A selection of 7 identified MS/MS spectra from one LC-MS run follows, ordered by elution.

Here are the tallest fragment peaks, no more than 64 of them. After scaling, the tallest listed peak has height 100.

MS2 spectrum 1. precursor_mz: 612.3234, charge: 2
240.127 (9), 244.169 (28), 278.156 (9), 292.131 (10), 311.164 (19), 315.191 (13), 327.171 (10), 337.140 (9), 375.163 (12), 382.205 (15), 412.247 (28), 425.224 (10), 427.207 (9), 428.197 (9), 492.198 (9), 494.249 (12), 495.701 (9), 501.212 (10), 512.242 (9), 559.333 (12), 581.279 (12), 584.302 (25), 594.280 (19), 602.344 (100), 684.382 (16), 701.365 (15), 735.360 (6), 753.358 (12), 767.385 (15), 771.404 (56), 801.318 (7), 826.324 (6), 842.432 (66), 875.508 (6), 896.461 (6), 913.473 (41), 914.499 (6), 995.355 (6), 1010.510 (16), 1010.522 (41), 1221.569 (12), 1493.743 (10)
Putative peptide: AAAPAASANSPAPK
Confidence in the match: 90%
Bond coverage: 5 of 13
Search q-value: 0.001
Interpreted peaks:
240.127 (9) (none), 244.169 (28) (y2), 278.156 (9) (none), 292.131 (10) (none), 311.164 (19) (none), 315.191 (13) (none), 327.171 (10) (none), 337.140 (9) (none), 375.163 (12) (none), 382.205 (15) (b5), 412.247 (28) (none), 425.224 (10) (none), 427.207 (9) (none), 428.197 (9) (none), 492.198 (9) (none), 494.249 (12) (none), 495.701 (9) (none), 501.212 (10) (none), 512.242 (9) (internal PAASAN), 559.333 (12) (none), 581.279 (12) (none), 584.302 (25) (none), 594.280 (19) (none), 602.344 (100) (none), 684.382 (16) (none), 701.365 (15) (none), 735.360 (6) (none), 753.358 (12) (none), 767.385 (15) (none), 771.404 (56) (y8), 801.318 (7) (none), 826.324 (6) (none), 842.432 (66) (y9), 875.508 (6) (none), 896.461 (6) (y10-NH3), 913.473 (41) (y10), 914.499 (6) (none), 995.355 (6) (none), 1010.510 (16) (none), 1010.522 (41) (y11), 1221.569 (12) (none), 1493.743 (10) (none)

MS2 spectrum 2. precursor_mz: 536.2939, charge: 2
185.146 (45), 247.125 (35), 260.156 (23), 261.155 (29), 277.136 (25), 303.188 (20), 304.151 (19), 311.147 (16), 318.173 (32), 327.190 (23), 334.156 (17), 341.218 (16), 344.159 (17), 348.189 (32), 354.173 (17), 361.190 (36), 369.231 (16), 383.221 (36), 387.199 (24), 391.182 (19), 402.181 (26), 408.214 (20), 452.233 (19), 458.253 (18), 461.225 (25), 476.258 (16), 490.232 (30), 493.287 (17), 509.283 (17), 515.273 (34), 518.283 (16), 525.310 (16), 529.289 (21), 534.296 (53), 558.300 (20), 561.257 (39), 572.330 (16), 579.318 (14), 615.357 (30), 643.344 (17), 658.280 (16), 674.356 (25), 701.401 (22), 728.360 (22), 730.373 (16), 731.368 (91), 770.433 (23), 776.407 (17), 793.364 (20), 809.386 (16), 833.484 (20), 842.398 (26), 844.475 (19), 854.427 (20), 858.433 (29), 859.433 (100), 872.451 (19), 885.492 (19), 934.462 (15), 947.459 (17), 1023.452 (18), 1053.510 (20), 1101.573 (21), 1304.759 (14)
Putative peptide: VIQGLAEEGR
Confidence in the match: 95%
Bond coverage: 6 of 9
Interpreted peaks:
185.146 (45) (none), 247.125 (35) (none), 260.156 (23) (none), 261.155 (29) (none), 277.136 (25) (none), 303.188 (20) (none), 304.151 (19) (none), 311.147 (16) (none), 318.173 (32) (none), 327.190 (23) (none), 334.156 (17) (none), 341.218 (16) (b3), 344.159 (17) (y3-NH3), 348.189 (32) (none), 354.173 (17) (none), 361.190 (36) (y3), 369.231 (16) (none), 383.221 (36) (none), 387.199 (24) (none), 391.182 (19) (none), 402.181 (26) (none), 408.214 (20) (none), 452.233 (19) (none), 458.253 (18) (none), 461.225 (25) (none), 476.258 (16) (none), 490.232 (30) (y4), 493.287 (17) (none), 509.283 (17) (none), 515.273 (34) (none), 518.283 (16) (none), 525.310 (16) (none), 529.289 (21) (none), 534.296 (53) (none), 558.300 (20) (none), 561.257 (39) (y5), 572.330 (16) (none), 579.318 (14) (none), 615.357 (30) (none), 643.344 (17) (none), 658.280 (16) (none), 674.356 (25) (y6), 701.401 (22) (none), 728.360 (22) (none), 730.373 (16) (none), 731.368 (91) (y7), 770.433 (23) (none), 776.407 (17) (none), 793.364 (20) (none), 809.386 (16) (none), 833.484 (20) (none), 842.398 (26) (y8-NH3), 844.475 (19) (none), 854.427 (20) (none), 858.433 (29) (none), 859.433 (100) (y8), 872.451 (19) (none), 885.492 (19) (none), 934.462 (15) (none), 947.459 (17) (none), 1023.452 (18) (none), 1053.510 (20) (none), 1101.573 (21) (none), 1304.759 (14) (none)

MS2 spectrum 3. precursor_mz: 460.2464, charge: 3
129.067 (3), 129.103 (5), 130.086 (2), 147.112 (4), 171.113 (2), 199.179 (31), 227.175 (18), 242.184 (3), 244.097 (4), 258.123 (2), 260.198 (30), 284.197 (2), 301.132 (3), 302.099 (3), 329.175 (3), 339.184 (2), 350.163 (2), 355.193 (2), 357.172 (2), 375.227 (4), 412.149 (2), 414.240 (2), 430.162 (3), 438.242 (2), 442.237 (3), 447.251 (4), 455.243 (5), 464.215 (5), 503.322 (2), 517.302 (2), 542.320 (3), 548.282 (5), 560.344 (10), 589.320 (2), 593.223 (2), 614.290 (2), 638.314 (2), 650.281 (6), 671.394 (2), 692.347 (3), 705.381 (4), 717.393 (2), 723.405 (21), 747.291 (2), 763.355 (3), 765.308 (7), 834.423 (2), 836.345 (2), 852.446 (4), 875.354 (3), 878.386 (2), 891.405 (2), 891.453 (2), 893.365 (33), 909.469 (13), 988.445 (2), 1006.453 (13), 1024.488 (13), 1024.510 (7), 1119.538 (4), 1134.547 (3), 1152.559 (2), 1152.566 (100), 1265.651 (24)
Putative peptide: LLGADGEYGKDLK
Confidence in the match: 99%
Bond coverage: 12 of 12
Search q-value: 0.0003
Interpreted peaks:
129.067 (3) (internal GA), 129.103 (5) (y1-H2O), 130.086 (2) (y1-NH3), 147.112 (4) (y1), 171.113 (2) (internal LG), 199.179 (31) (a2), 227.175 (18) (b2), 242.184 (3) (none), 244.097 (4) (none), 258.123 (2) (none), 260.198 (30) (y2), 284.197 (2) (b3), 301.132 (3) (none), 302.099 (3) (internal DGE), 329.175 (3) (none), 339.184 (2) (none), 350.163 (2) (none), 355.193 (2) (none), 357.172 (2) (none), 375.227 (4) (y3), 412.149 (2) (none), 414.240 (2) (none), 430.162 (3) (none), 438.242 (2) (none), 442.237 (3) (none), 447.251 (4) (none), 455.243 (5) (y8^2+), 464.215 (5) (internal YGKD), 503.322 (2) (y4), 517.302 (2) (none), 542.320 (3) (y5-H2O), 548.282 (5) (none), 560.344 (10) (y5), 589.320 (2) (none), 593.223 (2) (none), 614.290 (2) (none), 638.314 (2) (b7-H2O), 650.281 (6) (none), 671.394 (2) (none), 692.347 (3) (none), 705.381 (4) (y6-H2O), 717.393 (2) (none), 723.405 (21) (y6), 747.291 (2) (none), 763.355 (3) (none), 765.308 (7) (none), 834.423 (2) (y7-H2O), 836.345 (2) (none), 852.446 (4) (y7), 875.354 (3) (none), 878.386 (2) (none), 891.405 (2) (none), 891.453 (2) (y8-H2O), 893.365 (33) (none), 909.469 (13) (y8), 988.445 (2) (none), 1006.453 (13) (none), 1024.488 (13) (y9), 1024.510 (7) (none), 1119.538 (4) (b11), 1134.547 (3) (y11-H2O), 1152.559 (2) (y11), 1152.566 (100) (none), 1265.651 (24) (y12)

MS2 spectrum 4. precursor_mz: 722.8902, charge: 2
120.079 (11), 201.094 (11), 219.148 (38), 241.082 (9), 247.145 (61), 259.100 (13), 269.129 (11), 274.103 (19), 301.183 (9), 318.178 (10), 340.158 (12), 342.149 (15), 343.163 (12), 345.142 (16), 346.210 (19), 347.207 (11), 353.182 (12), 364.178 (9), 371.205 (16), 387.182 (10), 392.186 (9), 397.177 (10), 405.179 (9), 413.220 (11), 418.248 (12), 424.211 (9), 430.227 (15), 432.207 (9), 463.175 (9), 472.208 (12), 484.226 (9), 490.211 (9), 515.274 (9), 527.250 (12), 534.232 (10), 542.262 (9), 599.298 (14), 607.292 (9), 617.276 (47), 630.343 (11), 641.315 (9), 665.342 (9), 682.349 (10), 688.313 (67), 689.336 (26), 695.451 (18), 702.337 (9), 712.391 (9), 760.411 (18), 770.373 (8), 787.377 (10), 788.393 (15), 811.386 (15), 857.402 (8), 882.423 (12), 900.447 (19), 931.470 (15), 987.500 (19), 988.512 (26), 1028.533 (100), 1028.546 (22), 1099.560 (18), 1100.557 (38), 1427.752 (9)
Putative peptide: VFVAPGNAGTAIEAK
Confidence in the match: 90%
Bond coverage: 5 of 14
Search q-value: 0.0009
Interpreted peaks:
120.079 (11) (immonium F), 201.094 (11) (none), 219.148 (38) (a2), 241.082 (9) (none), 247.145 (61) (b2), 259.100 (13) (none), 269.129 (11) (none), 274.103 (19) (none), 301.183 (9) (none), 318.178 (10) (internal FVA), 340.158 (12) (internal APGN), 342.149 (15) (none), 343.163 (12) (none), 345.142 (16) (none), 346.210 (19) (b3), 347.207 (11) (none), 353.182 (12) (none), 364.178 (9) (none), 371.205 (16) (none), 387.182 (10) (none), 392.186 (9) (none), 397.177 (10) (internal PGNAG), 405.179 (9) (none), 413.220 (11) (none), 418.248 (12) (none), 424.211 (9) (none), 430.227 (15) (none), 432.207 (9) (none), 463.175 (9) (none), 472.208 (12) (none), 484.226 (9) (none), 490.211 (9) (none), 515.274 (9) (none), 527.250 (12) (none), 534.232 (10) (none), 542.262 (9) (none), 599.298 (14) (none), 607.292 (9) (none), 617.276 (47) (none), 630.343 (11) (none), 641.315 (9) (none), 665.342 (9) (none), 682.349 (10) (none), 688.313 (67) (none), 689.336 (26) (none), 695.451 (18) (none), 702.337 (9) (none), 712.391 (9) (none), 760.411 (18) (y8), 770.373 (8) (none), 787.377 (10) (none), 788.393 (15) (none), 811.386 (15) (none), 857.402 (8) (none), 882.423 (12) (none), 900.447 (19) (none), 931.470 (15) (y10), 987.500 (19) (none), 988.512 (26) (none), 1028.533 (100) (y11), 1028.546 (22) (none), 1099.560 (18) (y12), 1100.557 (38) (none), 1427.752 (9) (none)

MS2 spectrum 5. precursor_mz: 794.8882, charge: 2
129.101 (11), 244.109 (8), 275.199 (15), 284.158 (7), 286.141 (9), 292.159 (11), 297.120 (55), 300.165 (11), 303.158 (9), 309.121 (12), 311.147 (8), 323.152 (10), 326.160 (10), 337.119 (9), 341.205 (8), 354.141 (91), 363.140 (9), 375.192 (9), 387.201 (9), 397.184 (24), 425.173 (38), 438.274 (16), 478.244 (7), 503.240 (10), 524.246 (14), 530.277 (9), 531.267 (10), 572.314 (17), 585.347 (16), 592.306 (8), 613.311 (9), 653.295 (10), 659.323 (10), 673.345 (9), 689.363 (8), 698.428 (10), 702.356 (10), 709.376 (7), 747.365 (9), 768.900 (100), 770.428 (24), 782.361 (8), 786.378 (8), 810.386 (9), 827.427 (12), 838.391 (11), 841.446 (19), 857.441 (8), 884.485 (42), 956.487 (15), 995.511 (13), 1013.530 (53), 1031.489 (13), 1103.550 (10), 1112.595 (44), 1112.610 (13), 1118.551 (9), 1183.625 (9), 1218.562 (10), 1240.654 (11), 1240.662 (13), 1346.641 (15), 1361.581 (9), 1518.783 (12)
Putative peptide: ELGADFDAPTPVSNR
Confidence in the match: 90%
Bond coverage: 7 of 14
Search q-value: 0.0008
Interpreted peaks:
129.101 (11) (none), 244.109 (8) (none), 275.199 (15) (none), 284.158 (7) (none), 286.141 (9) (none), 292.159 (11) (none), 297.120 (55) (none), 300.165 (11) (none), 303.158 (9) (none), 309.121 (12) (none), 311.147 (8) (none), 323.152 (10) (none), 326.160 (10) (none), 337.119 (9) (none), 341.205 (8) (none), 354.141 (91) (none), 363.140 (9) (none), 375.192 (9) (none), 387.201 (9) (none), 397.184 (24) (none), 425.173 (38) (none), 438.274 (16) (none), 478.244 (7) (none), 503.240 (10) (none), 524.246 (14) (none), 530.277 (9) (none), 531.267 (10) (none), 572.314 (17) (y5), 585.347 (16) (none), 592.306 (8) (none), 613.311 (9) (none), 653.295 (10) (none), 659.323 (10) (none), 673.345 (9) (none), 689.363 (8) (none), 698.428 (10) (none), 702.356 (10) (none), 709.376 (7) (none), 747.365 (9) (none), 768.900 (100) (none), 770.428 (24) (y7), 782.361 (8) (none), 786.378 (8) (precursor-NH3^2+), 810.386 (9) (none), 827.427 (12) (none), 838.391 (11) (none), 841.446 (19) (y8), 857.441 (8) (none), 884.485 (42) (none), 956.487 (15) (y9), 995.511 (13) (none), 1013.530 (53) (none), 1031.489 (13) (none), 1103.550 (10) (y10), 1112.595 (44) (none), 1112.610 (13) (none), 1118.551 (9) (none), 1183.625 (9) (none), 1218.562 (10) (y11), 1240.654 (11) (none), 1240.662 (13) (none), 1346.641 (15) (y13), 1361.581 (9) (none), 1518.783 (12) (none)

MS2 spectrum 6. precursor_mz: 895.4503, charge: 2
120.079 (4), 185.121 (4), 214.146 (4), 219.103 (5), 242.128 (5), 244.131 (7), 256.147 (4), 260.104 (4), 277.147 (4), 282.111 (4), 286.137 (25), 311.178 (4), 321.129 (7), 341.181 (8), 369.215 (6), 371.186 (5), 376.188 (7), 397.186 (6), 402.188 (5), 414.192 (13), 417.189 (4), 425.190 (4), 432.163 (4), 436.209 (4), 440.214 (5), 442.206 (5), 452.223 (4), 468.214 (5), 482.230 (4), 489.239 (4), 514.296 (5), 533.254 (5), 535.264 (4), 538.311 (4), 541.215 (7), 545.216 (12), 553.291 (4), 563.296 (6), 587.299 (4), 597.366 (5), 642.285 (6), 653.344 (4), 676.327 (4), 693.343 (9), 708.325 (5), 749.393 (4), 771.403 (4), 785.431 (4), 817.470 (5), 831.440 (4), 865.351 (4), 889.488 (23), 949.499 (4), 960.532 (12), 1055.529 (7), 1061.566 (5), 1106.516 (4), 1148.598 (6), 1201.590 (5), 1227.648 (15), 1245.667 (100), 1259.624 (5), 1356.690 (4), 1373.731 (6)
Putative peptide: IGDMQPSTAPVFAVGGSR
Confidence in the match: 90%
Bond coverage: 8 of 17
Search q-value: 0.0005
Interpreted peaks:
120.079 (4) (immonium F), 185.121 (4) (none), 214.146 (4) (none), 219.103 (5) (none), 242.128 (5) (none), 244.131 (7) (none), 256.147 (4) (none), 260.104 (4) (internal MQ), 277.147 (4) (none), 282.111 (4) (none), 286.137 (25) (b3), 311.178 (4) (none), 321.129 (7) (none), 341.181 (8) (none), 369.215 (6) (none), 371.186 (5) (none), 376.188 (7) (y4), 397.186 (6) (none), 402.188 (5) (none), 414.192 (13) (internal QPST), 417.189 (4) (none), 425.190 (4) (none), 432.163 (4) (none), 436.209 (4) (none), 440.214 (5) (none), 442.206 (5) (none), 452.223 (4) (none), 468.214 (5) (none), 482.230 (4) (none), 489.239 (4) (none), 514.296 (5) (internal PVFAV), 533.254 (5) (none), 535.264 (4) (none), 538.311 (4) (none), 541.215 (7) (none), 545.216 (12) (none), 553.291 (4) (internal PSTAPV), 563.296 (6) (none), 587.299 (4) (none), 597.366 (5) (none), 642.285 (6) (b6), 653.344 (4) (none), 676.327 (4) (y7-NH3), 693.343 (9) (none), 708.325 (5) (none), 749.393 (4) (none), 771.403 (4) (none), 785.431 (4) (none), 817.470 (5) (none), 831.440 (4) (none), 865.351 (4) (none), 889.488 (23) (y9), 949.499 (4) (none), 960.532 (12) (y10), 1055.529 (7) (none), 1061.566 (5) (y11), 1106.516 (4) (none), 1148.598 (6) (y12), 1201.590 (5) (none), 1227.648 (15) (y13-H2O), 1245.667 (100) (y13), 1259.624 (5) (none), 1356.690 (4) (y14-NH3), 1373.731 (6) (y14)

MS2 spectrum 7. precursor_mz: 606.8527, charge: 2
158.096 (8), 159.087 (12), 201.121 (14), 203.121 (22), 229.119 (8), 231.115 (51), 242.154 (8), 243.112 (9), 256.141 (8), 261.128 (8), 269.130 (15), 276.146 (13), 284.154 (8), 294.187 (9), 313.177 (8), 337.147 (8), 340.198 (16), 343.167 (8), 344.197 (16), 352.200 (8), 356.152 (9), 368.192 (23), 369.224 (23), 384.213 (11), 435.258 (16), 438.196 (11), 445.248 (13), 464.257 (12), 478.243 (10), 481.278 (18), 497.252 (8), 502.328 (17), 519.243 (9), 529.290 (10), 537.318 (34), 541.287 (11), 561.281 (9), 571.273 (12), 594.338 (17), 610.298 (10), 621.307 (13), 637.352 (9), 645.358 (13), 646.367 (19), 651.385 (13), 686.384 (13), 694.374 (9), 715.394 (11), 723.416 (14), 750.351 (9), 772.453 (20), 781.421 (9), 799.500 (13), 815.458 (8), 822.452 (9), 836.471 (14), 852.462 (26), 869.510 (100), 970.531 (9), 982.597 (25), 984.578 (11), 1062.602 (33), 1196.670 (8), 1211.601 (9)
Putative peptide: MVLPGNVIIEK
Confidence in the match: 90%
Bond coverage: 4 of 10
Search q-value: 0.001
Interpreted peaks:
158.096 (8) (none), 159.087 (12) (none), 201.121 (14) (none), 203.121 (22) (a2), 229.119 (8) (none), 231.115 (51) (b2), 242.154 (8) (none), 243.112 (9) (none), 256.141 (8) (none), 261.128 (8) (none), 269.130 (15) (none), 276.146 (13) (none), 284.154 (8) (none), 294.187 (9) (none), 313.177 (8) (none), 337.147 (8) (none), 340.198 (16) (none), 343.167 (8) (none), 344.197 (16) (b3), 352.200 (8) (none), 356.152 (9) (none), 368.192 (23) (internal PGNV), 369.224 (23) (none), 384.213 (11) (none), 435.258 (16) (y8^2+), 438.196 (11) (none), 445.248 (13) (none), 464.257 (12) (none), 478.243 (10) (none), 481.278 (18) (internal PGNVI), 497.252 (8) (none), 502.328 (17) (y4), 519.243 (9) (none), 529.290 (10) (none), 537.318 (34) (none), 541.287 (11) (none), 561.281 (9) (none), 571.273 (12) (none), 594.338 (17) (none), 610.298 (10) (none), 621.307 (13) (none), 637.352 (9) (none), 645.358 (13) (none), 646.367 (19) (none), 651.385 (13) (none), 686.384 (13) (none), 694.374 (9) (none), 715.394 (11) (none), 723.416 (14) (none), 750.351 (9) (none), 772.453 (20) (y7), 781.421 (9) (none), 799.500 (13) (none), 815.458 (8) (none), 822.452 (9) (none), 836.471 (14) (none), 852.462 (26) (none), 869.510 (100) (y8), 970.531 (9) (none), 982.597 (25) (y9), 984.578 (11) (none), 1062.602 (33) (none), 1196.670 (8) (none), 1211.601 (9) (none)

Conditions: Native proteomes of marine sediment microbial communities from sites along a latitudinal temperature gradient were analysed by shotgun proteomics. The study asks whether enzyme thermal adaptation to habitat temperature (mean annual temperature and variability) explains microbiome thermal plasticity. Sediment microbial proteins extracted, stacking SDS-PAGE gel, in-gel trypsin digestion, C18 StageTip desalting, nanoLC C18 (75 µm x 15 cm) on TripleTOF 5600, searched against site metagenomes. Recorded for this sample: organism: marine sediment microbial community; material: marine sediment proteome. Proteins were digested with trypsin. Recorded on TripleTOF 5600.